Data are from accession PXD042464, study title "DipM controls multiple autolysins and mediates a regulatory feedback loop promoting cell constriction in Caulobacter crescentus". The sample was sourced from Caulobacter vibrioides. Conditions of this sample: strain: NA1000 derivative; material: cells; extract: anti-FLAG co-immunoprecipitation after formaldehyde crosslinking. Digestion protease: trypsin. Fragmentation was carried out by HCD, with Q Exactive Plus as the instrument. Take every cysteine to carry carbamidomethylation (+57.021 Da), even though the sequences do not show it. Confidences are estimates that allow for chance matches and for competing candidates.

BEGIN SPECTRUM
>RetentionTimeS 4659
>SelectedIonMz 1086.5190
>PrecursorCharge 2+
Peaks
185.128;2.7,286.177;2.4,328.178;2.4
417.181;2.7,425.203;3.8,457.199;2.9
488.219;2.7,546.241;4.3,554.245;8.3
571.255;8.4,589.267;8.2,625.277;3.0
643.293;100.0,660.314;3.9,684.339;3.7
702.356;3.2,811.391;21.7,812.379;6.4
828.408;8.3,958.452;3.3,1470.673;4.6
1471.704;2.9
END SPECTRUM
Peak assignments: 643.293 is y6, 811.391 is y8, 571.255 is b6-H2O, 554.245 is internal PPTEE, 589.267 is b6, 1470.673 is y14, 546.241 is y5, 660.314 is internal PMVANF, 425.203 is internal PPTE, 684.339 is b7-H2O, 958.452 is y9, 702.356 is b7, 625.277 is y6-H2O, 185.128 is internal LA, 286.177 is internal TLA
Match: GMDTLALPMVANFPAPPTEEA
Probability: 90%
Molecular formula: C96H150N22O31S2; Calculated monoisotopic mass: 2171.0279 Da; Precursor error: -2.0 ppm; Backbone bonds with an ion: 6 of 20; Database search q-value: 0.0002; Protein match: Soluble lytic murein transglycosylase SdpA (sdpA, A0A0H3C7P1); Precursor neutral mass: 2171.023 Da; Termini: one end was not made by the enzyme